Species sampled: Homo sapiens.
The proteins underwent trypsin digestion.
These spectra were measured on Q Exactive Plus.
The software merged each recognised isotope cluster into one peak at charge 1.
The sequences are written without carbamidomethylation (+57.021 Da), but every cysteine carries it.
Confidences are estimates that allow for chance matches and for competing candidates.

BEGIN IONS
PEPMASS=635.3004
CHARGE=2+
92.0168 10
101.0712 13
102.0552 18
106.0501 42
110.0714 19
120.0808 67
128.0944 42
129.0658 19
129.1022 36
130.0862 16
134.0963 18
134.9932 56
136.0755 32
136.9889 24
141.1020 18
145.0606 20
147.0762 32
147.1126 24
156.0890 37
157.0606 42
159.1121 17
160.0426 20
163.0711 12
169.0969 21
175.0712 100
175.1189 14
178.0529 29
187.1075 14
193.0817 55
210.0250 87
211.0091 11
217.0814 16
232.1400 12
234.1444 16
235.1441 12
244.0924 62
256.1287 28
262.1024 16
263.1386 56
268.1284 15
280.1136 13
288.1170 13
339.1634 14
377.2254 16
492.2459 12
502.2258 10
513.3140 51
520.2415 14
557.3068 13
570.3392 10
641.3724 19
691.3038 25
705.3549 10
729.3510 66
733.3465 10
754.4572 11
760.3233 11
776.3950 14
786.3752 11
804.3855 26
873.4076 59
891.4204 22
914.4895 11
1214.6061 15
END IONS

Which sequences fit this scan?
APSTYGGGLSVSSS [99%]

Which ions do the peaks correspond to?
106.05 [y(1)]; 193.08 [y(2)]; 280.11 [y(3)]; 169.10 [b(2)]; 256.13 [b(3)]; 520.24 [b(5)]; 691.30 [b(8)]; 804.39 [b(9)]; 891.42 [b(10)]; 175.07 [y(2)-H2O]; 262.10 [y(3)-H2O]; 339.16 [b(4)-H2O]; 502.23 [b(5)-H2O]; 786.38 [b(9)-H2O]; 873.41 [b(10)-H2O]; 141.10 [a(2)]; 492.25 [a(5)]; 776.40 [a(9)]; 136.08 [imm(Y)]

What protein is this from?
Keratin, type I cytoskeletal 14 (KRT14, P02533), residues 42 to 55.

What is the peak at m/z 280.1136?
The ion observed at m/z 280.1136 is y(3). It represents the last 3 residues (SSS), charge 1+.